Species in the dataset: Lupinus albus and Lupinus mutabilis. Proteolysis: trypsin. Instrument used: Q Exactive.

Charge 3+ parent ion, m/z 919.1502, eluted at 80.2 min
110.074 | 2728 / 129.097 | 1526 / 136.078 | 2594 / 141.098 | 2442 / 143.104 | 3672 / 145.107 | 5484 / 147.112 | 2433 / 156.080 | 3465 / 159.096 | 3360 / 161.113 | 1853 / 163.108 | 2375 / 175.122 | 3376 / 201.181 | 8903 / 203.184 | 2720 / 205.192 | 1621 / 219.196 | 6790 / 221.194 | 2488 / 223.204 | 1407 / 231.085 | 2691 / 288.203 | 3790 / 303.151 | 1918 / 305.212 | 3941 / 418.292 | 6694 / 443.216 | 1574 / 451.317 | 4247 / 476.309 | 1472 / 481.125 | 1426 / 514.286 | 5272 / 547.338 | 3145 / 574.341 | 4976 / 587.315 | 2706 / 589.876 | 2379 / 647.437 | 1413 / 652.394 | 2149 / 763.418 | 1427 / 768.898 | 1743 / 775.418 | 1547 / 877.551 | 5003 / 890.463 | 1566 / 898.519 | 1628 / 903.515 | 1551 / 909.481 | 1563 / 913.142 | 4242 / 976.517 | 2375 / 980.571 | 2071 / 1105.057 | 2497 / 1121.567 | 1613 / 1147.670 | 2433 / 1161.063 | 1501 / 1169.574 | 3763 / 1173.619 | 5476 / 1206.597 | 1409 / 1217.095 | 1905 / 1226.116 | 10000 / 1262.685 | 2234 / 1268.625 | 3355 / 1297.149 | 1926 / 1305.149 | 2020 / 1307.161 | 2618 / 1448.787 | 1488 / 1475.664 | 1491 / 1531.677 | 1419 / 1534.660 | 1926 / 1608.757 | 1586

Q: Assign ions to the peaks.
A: 175.122 (y1); 288.203 (y2); 305.212 (tag ion); 418.292 (b1); 547.338 (b2); 574.341 (y7²⁺); 763.418 (b4); 775.418 (y10²⁺); 890.463 (y12²⁺); 913.142 (precursor-H2O³⁺); 976.517 (b7); 1105.057 (y17²⁺); 1121.567 (b15²⁺); 1147.670 (y7); 1161.063 (y18-NH3²⁺); 1169.574 (y18²⁺); 1206.597 (b9); 1226.116 (b17-NH3²⁺); 1262.685 (y8); 1448.787 (y9); 1608.757 (b12)

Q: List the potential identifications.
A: (+304.21)-IESEGGVTETWN(+0.98)SNK(+304.21)PELR
Match probability: 0.98
Not ruled out: n/a